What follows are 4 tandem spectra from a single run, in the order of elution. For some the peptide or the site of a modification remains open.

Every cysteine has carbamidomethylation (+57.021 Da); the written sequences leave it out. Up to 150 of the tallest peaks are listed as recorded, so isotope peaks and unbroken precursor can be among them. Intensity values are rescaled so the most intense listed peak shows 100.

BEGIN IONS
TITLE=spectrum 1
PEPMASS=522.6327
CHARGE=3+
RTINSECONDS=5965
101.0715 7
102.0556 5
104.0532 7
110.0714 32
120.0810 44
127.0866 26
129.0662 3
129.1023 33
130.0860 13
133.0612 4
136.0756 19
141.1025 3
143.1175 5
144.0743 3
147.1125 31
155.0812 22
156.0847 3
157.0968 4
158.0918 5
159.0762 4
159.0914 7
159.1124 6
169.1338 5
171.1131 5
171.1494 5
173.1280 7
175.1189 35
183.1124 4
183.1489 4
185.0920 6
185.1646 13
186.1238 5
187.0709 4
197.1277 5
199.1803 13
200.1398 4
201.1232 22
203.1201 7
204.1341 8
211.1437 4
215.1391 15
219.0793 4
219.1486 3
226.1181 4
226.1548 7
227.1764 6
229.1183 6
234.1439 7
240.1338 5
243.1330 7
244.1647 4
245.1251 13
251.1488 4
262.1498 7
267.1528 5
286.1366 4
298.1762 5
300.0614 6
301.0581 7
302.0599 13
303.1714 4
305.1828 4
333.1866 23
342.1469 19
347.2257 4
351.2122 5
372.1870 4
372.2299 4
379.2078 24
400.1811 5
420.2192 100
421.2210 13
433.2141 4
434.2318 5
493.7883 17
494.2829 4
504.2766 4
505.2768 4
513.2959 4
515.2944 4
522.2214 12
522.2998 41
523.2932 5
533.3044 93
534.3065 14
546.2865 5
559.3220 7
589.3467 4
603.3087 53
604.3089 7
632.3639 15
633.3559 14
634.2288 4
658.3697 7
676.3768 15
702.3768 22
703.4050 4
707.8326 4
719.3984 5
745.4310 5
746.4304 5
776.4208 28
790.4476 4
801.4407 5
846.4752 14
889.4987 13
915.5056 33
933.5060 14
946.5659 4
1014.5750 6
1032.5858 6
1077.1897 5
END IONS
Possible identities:
1) AGIHPLSLGSVLSASR with an M+1 precursor (near certain)
Formula: C68H117N21O21
Taxon: Homo sapiens
Peak identities: 175.12 = y1, 262.15 = y2, 333.19 = y3, 420.22 = y4, 533.30 = y5, 267.15 = y5^2, 632.36 = y6, 719.40 = y7, 776.42 = y8, 889.50 = y9, 129.07 = b2, 379.21 = b4, 589.35 = b6, 676.38 = b7, 846.48 = b9, 933.51 = b10, 1032.59 = b11, 158.09 = y1-17, 245.13 = y2-17, 515.29 = y5-18, 702.38 = y7-17, 658.37 = b7-18, 915.51 = b10-18, 1014.58 = b11-18, 101.07 = a2, 351.21 = a4, 522.30 = parent^3, 143.12 = int GI-28, 159.08 = int SA, 171.11 = int GI, 173.13 = int LS-28, 183.11 = int LS-18, 183.15 = int PL-28, 201.12 = int LS, 211.14 = int PL, 251.15 = int IH, 298.18 = int PLS, 110.07 = imm H, 421.22 = y4 isotope, 534.31 = y5 isotope

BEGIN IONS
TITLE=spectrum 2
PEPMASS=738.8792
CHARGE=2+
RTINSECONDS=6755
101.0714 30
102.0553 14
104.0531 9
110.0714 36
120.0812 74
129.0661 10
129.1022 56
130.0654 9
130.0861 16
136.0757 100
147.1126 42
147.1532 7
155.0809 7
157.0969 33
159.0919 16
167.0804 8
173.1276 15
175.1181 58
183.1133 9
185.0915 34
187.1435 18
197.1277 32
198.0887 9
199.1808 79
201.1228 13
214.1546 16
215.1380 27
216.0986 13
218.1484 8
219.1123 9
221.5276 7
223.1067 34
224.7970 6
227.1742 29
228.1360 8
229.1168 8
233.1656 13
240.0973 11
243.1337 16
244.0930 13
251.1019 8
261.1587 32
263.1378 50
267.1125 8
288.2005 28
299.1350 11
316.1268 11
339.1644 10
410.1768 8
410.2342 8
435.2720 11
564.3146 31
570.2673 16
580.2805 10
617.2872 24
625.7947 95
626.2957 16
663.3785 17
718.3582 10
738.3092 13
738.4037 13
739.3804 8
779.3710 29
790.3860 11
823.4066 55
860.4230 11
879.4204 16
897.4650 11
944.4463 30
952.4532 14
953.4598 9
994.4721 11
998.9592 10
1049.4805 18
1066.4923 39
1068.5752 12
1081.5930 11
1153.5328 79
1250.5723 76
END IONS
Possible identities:
1) LLPSNECVELFR (near certain)
Formula: C65H105N17O20S
Mass error: -0.3 ppm
Taxon: Homo sapiens
Peptide ends: one end was not made by the enzyme
Peak identities: 175.12 = y1, 435.27 = y3, 564.31 = y4, 663.38 = y5, 823.41 = y6, 952.45 = y7, 1066.49 = y8, 1153.53 = y9, 1250.57 = y10, 625.79 = y10^2, 227.17 = b2, 1049.48 = y8-17, 617.29 = y10-17^2, 199.18 = a2, 299.14 = int PSN, 102.06 = imm E, 120.08 = imm F, 626.30 = y10^2 isotope, 953.46 = y7 isotope

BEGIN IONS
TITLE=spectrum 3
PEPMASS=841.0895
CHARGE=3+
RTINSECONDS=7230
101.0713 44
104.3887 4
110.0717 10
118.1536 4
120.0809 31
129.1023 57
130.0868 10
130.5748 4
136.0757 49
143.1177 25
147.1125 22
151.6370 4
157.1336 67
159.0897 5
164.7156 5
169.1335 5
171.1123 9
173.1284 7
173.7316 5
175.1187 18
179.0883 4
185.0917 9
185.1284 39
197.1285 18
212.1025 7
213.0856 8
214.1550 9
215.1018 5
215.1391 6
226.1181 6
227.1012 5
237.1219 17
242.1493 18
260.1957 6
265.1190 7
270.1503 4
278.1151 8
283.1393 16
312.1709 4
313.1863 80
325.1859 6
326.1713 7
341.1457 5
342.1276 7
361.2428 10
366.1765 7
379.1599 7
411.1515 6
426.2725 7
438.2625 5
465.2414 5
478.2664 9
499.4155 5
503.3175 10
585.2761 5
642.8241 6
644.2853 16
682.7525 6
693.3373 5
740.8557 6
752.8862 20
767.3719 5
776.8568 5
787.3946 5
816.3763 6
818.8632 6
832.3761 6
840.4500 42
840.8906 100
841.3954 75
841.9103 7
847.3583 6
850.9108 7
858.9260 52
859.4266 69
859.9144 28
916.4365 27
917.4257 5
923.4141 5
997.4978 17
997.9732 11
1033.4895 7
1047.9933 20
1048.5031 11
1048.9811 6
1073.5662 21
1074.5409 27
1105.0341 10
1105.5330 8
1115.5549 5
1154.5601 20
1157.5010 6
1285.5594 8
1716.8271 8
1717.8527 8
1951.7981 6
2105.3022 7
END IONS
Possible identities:
1) AIQLTYN[+0.9840]PDESSKPNMIDAATLK (very likely)
Formula: C109H177N27O39S
Mass error: +1.9 ppm
Taxon: Homo sapiens
Peak identities: 147.11 = y1, 260.20 = y2, 361.24 = y3, 503.32 = y5, 1073.57 = y10, 752.89 = y14^2, 1716.83 = y16, 858.93 = y16^2, 916.44 = y17^2, 997.97 = y18^2, 1105.03 = y20^2, 185.13 = b2, 313.19 = b3, 426.27 = b4, 129.10 = y1-18, 130.09 = y1-17, 787.39 = b7-18, 157.13 = a2, 342.13 = int PDE, 644.29 = int PDESSK, 101.07 = imm Q, 136.08 = imm Y, 859.43 = y16^2 isotope, 1105.53 = y20^2 isotope

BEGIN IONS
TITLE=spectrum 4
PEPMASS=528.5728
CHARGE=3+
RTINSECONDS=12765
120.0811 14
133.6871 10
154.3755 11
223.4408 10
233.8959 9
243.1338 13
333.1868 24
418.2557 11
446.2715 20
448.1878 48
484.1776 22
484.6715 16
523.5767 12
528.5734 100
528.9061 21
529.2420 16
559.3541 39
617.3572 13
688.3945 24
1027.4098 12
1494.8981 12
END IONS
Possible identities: no peptide assigned

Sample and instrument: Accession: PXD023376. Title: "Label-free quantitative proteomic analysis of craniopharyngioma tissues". The sample under study is from Homo sapiens. Experimental condition: material: tumor tissue; clinical group: adamantinomatous craniopharyngioma. Proteolysis: trypsin. Instrument: Q Exactive Plus; fragmentation: HCD.